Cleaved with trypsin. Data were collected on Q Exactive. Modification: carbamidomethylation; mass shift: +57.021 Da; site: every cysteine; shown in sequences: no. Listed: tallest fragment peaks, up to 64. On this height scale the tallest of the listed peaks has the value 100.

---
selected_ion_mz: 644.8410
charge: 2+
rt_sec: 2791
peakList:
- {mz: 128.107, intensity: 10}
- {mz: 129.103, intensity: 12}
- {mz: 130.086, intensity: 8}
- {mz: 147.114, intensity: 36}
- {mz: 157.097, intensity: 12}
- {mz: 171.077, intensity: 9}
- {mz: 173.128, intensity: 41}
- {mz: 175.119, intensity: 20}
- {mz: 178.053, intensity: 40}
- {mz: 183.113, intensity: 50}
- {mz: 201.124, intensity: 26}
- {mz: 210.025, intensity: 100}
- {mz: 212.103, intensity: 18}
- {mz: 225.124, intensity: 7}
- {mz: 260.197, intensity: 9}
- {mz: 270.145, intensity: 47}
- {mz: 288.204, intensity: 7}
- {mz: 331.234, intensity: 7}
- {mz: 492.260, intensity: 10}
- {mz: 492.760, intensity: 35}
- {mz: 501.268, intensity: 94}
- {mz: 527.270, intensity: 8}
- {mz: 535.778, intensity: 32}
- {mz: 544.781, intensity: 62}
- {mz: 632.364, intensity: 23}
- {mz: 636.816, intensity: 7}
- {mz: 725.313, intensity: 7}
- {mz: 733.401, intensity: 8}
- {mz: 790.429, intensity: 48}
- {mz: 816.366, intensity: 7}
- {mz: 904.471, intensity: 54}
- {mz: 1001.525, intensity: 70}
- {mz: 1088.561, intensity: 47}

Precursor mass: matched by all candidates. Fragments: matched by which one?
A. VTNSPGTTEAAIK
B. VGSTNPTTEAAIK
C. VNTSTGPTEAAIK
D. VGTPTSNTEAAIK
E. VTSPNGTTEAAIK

It is E, VTSPNGTTEAAIK.

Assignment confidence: 99%
Interpreted peaks:
- 129.10: y1-H2O
- 130.09: y1-NH3
- 147.11: y1
- 173.13: a2
- 183.11: b2-H2O
- 201.12: b2
- 212.10: int PN
- 260.20: y2
- 270.15: b3-H2O
- 331.23: y3
- 492.26: y10-H2O++
- 492.76: y10-NH3++
- 501.27: y10++
- 535.78: y11-H2O++
- 544.78: y11++
- 632.36: y6
- 733.40: y7
- 790.43: y8
- 904.47: y9
- 1001.53: y10
- 1088.56: y11